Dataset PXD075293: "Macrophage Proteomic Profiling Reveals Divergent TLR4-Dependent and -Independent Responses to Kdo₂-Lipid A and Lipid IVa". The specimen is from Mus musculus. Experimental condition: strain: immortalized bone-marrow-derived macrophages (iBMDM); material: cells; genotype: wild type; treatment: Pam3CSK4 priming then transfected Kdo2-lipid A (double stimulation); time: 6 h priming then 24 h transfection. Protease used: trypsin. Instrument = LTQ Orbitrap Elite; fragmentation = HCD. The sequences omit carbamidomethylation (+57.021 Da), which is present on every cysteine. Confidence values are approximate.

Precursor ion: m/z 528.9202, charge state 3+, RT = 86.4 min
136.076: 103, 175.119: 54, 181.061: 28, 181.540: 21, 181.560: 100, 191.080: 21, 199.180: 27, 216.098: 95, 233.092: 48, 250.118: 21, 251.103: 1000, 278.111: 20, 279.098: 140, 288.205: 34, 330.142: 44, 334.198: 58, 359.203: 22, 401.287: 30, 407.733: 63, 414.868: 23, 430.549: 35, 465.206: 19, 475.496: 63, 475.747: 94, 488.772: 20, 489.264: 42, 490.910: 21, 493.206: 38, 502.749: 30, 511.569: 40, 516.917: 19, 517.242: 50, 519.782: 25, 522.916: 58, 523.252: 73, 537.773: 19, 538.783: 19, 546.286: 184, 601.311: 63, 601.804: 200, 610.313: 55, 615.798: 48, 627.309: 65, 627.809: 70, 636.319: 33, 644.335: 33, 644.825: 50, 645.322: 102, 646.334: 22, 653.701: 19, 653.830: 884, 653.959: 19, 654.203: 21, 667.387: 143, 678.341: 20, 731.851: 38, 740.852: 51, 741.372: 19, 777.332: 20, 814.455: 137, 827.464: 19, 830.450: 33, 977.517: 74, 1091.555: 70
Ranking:
1) DYSQNYFHEILR (confidence 99%)
Modifications: none; Chemical formula: C72H101N19O22; Calculated monoisotopic mass: 1583.7369 Da; Error: +1.2 ppm; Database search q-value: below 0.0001; Source protein: Interferon-induced very large GTPase 1 (Gvin1, Q80SU7); Protein positions: 2001-2012; Organism: Mus musculus; Precursor neutral mass: 1583.739 Da; Order not shown by the fragments: D1-Y2, H8-E9
Matched peaks:
136.076: 103 immonium Y, 175.119: 54 y1, 181.061: 28 ?, 181.540: 21 ?, 181.560: 100 ?, 191.080: 21 ?, 199.180: 27 ?, 216.098: 95 internal-SQ, 233.092: 48 ?, 250.118: 21 internal-NY-CO, 251.103: 1000 a2, 278.111: 20 internal-NY, 279.098: 140 b2, 288.205: 34 y2, 330.142: 44 internal-SQN, 334.198: 58 y5(2+), 359.203: 22 ?, 401.287: 30 y3, 407.733: 63 y6(2+), 414.868: 23 ?, 430.549: 35 ?, 465.206: 19 ?, 475.496: 63 ?, 475.747: 94 ?, 488.772: 20 ?, 489.264: 42 y7(2+), 490.910: 21 ?, 493.206: 38 internal-YSQN, 502.749: 30 ?, 511.569: 40 ?, 516.917: 19 ?, 517.242: 50 ?, 519.782: 25 ?, 522.916: 58 precursor-H2O(3+), 523.252: 73 precursor-H2O(3+) 13C, 537.773: 19 y8-NH3(2+), 538.783: 19 ?, 546.286: 184 y8(2+), 601.311: 63 y9-H2O(2+), 601.804: 200 y9-NH3(2+), 610.313: 55 y9(2+), 615.798: 48 ?, 627.309: 65 ?, 627.809: 70 ?, 636.319: 33 ?, 644.335: 33 ?, 644.825: 50 y10-H2O(2+), 645.322: 102 y10-NH3(2+), 646.334: 22 ?, 653.701: 19 ?, 653.830: 884 y10(2+), 653.959: 19 ?, 654.203: 21 ?, 667.387: 143 y5, 678.341: 20 ?, 731.851: 38 ?, 740.852: 51 ?, 741.372: 19 ?, 777.332: 20 ?, 814.455: 137 y6, 827.464: 19 ?, 830.450: 33 ?, 977.517: 74 y7, 1091.555: 70 y8